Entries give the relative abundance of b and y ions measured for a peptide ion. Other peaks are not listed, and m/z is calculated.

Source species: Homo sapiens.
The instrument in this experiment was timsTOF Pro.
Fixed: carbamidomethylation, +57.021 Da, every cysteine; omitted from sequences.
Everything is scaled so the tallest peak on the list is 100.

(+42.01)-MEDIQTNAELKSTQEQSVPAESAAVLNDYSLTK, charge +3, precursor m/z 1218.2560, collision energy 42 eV
248.160 73 y2
418.128 92 b3
531.212 42 b4
726.367 58 y6
760.318 57 b6
789.904 81 y15++
840.410 23 y7
944.933 100 b16++
953.494 42 y8
988.449 53 b17++
1037.984 75 b18++
1052.562 59 y9
1074.441 19 b9
1075.534 72 y20++
1123.599 70 y10
1187.525 61 b10
1194.636 21 y11
1265.584 57 b23++
1315.620 24 b11
1350.637 65 b25++
1578.801 8 y15

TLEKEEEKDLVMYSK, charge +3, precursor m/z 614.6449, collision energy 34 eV
397.208 32 y3
528.249 53 y4
556.786 100 y9++
601.319 26 b5
608.309 40 b10++
627.317 35 y5
685.829 50 y11++
730.362 54 b6
740.401 42 y6
814.398 55 y13++
855.428 50 y7
859.404 66 b7
870.940 70 y14++
987.499 51 b8

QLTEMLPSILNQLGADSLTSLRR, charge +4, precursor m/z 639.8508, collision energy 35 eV
472.240 42 b4
509.786 59 y9++
538.296 55 y10++
594.838 100 y11++
603.281 44 b5
632.384 58 y5
658.868 34 y12++
715.889 48 y13++
716.365 68 b6
772.431 75 y14++
872.489 72 y16++
900.450 53 b8
921.016 77 y17++
1013.534 51 b9
1075.585 27 y10
1188.670 46 y11

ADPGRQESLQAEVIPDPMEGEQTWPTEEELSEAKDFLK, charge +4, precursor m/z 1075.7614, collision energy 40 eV
522.292 89 y4
541.765 100 b10++
641.805 44 b12++
691.339 80 b13++
747.881 50 b14++
841.380 43 b8
853.921 76 b16++
954.464 47 b9
961.973 46 y16++
1297.602 19 y22++
1403.642 23 y24++
1494.755 54 b14